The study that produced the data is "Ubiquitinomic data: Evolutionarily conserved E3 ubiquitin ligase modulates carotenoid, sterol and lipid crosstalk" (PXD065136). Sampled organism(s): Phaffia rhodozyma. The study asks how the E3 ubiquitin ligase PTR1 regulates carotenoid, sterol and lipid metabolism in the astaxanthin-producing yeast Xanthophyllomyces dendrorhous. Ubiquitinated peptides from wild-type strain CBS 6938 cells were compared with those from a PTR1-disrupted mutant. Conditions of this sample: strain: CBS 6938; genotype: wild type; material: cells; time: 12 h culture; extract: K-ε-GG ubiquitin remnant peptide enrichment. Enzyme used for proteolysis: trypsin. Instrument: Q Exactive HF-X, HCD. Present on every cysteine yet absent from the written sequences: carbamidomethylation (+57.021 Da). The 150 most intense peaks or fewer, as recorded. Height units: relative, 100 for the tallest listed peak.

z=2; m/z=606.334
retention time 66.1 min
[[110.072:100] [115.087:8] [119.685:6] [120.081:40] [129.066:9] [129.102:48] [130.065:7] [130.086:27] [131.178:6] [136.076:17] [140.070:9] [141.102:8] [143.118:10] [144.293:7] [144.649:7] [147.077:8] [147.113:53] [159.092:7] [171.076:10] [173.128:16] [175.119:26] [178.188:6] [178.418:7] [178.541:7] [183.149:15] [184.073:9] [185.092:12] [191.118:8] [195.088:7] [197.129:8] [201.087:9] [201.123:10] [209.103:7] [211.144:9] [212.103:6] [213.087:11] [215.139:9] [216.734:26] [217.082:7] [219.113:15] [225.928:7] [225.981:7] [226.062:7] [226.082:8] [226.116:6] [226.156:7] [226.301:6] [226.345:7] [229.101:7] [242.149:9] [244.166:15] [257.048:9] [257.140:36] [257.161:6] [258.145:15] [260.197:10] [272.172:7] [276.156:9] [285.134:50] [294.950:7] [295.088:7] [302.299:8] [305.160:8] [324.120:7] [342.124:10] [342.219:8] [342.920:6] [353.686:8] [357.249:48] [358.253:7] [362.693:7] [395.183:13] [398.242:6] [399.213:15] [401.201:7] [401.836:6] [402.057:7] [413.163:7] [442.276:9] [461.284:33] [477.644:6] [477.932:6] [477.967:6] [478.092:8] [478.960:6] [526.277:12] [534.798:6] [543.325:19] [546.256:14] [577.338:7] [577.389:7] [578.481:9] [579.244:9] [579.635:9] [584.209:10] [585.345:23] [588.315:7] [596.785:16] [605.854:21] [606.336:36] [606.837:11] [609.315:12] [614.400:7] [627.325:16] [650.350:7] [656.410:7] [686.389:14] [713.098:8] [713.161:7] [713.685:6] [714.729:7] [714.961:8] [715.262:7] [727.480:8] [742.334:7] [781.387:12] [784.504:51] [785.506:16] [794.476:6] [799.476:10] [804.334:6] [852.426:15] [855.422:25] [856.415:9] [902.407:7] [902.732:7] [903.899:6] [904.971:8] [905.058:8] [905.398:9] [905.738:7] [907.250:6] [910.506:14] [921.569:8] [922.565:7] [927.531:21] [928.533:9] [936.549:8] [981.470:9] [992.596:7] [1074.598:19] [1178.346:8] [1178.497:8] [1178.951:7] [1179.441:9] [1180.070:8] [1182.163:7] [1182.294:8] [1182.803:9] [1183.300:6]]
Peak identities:
  147.113 y1 +K
  260.197 y2 +L
  357.249 y3 +P
  585.345 y5 +PM
  686.389 y6 +T
  799.476 y7 +I
  927.531 y8 +Q
  1074.598 y9 +F
  285.134 b2 +HF
  526.277 b4 +QI
  627.325 b5 +T
  362.693 b6++ +P
  855.422 b7 +M
  129.102 y1-H2O
  130.086 y1-NH3
  910.506 y8-NH3
  395.183 b3-H2O
  609.315 b5-H2O
  305.160 b5-H2O++
  353.686 b6-H2O++
  257.140 a2
  606.336 parent++
  110.072 imm. H
  120.081 imm. F
  258.145 a2 M+1
  358.253 y3 M+1
  606.837 parent++ M+1
  928.533 y8 M+1
Candidate: HFQITPMPLK (confidence 0.99)
Mods: none; Elemental formula: C57H90N14O13S; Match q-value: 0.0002; Source protein: Double-strand break repair protein (A0A0F7SRQ2); Position in protein: 329-338; Protein's organism: Phaffia rhodozyma; Order taken from the database: none